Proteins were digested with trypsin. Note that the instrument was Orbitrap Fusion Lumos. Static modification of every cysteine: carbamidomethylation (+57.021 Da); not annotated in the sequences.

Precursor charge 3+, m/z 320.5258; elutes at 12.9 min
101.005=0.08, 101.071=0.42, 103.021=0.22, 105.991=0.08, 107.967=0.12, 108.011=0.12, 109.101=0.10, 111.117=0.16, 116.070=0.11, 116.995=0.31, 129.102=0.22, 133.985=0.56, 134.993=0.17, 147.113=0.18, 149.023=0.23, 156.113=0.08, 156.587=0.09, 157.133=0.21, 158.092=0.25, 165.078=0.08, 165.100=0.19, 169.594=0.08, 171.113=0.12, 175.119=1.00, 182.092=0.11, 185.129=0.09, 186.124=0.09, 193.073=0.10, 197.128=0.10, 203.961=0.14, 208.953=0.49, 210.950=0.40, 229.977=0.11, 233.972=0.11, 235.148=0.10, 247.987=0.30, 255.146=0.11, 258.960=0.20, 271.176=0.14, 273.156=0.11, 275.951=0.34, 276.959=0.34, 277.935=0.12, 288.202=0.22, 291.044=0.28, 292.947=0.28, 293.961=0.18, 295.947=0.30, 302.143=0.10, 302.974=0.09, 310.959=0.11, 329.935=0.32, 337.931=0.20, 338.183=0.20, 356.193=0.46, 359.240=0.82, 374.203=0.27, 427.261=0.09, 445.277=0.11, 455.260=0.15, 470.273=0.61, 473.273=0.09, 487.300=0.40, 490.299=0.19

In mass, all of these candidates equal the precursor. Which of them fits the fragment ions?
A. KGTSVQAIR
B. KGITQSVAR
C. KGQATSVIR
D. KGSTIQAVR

Option A: KGTSVQAIR.

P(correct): 98%
Fragment ions:
101.071  immonium Q
158.092  y(1)-NH3
175.119  y(1)
186.124  b(2)
271.176  y(2)-NH3
288.202  y(2)
356.193  b(4)-H2O
359.240  y(3)
374.203  b(4)
445.277  a(5)
455.260  b(5)-H2O
470.273  y(4)-NH3
473.273  b(5)
487.300  y(4)